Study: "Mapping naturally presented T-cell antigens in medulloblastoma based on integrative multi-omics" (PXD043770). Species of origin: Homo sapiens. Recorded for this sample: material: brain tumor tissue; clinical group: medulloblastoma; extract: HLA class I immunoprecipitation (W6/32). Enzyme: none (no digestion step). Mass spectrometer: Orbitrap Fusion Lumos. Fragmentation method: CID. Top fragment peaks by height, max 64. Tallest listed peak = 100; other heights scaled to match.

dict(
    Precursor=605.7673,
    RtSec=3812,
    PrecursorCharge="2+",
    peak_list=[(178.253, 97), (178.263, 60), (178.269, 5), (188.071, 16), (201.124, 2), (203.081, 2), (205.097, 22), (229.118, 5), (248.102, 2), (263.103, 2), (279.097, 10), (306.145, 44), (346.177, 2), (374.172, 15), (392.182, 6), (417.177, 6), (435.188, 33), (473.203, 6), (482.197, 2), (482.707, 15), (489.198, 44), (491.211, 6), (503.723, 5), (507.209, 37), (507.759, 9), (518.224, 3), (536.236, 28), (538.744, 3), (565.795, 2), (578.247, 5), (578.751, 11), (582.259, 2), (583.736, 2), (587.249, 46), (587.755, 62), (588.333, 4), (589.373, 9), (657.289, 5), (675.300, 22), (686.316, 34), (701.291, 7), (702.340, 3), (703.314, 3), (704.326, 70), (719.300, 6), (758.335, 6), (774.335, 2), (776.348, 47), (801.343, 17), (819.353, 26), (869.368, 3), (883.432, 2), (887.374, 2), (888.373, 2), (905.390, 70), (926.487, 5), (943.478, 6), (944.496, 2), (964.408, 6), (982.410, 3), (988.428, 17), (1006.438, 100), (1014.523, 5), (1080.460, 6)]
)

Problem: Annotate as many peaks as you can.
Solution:
201.124 a(2)
205.097 y(1)
229.118 b(2)
279.097 YD internal
306.145 y(2)
374.172 b(3)-H2O
392.182 b(3)
417.177 y(3)-H2O
435.188 y(3)
489.198 b(4)-H2O
507.209 b(4)
518.224 y(4)-H2O
536.236 y(4)
657.289 b(6)-H2O
675.300 b(6)
686.316 y(6)-H2O
704.326 y(6)
758.335 b(7)-H2O
776.348 b(7)
801.343 y(7)-H2O
819.353 y(7)
887.374 b(8)-H2O
905.390 b(8)
964.408 y(8)-H2O
982.410 y(8)
988.428 b(9)-H2O
1006.438 b(9)

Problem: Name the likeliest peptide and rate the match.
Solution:
#1 EVYDPATETW (99%)

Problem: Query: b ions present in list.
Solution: b2, b3, b4, b6, b7, b8 and b9.

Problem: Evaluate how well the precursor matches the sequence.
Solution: Computed m/z 605.7668, giving +0.9 ppm error.

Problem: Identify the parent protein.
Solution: Kelch-like protein 7 (KLHL7, Q8IXQ5), residues 452 to 461.

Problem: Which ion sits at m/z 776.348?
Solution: m/z 776.348 is identified as b(7), representing the first 7 residues (EVYDPAT), charge 1+.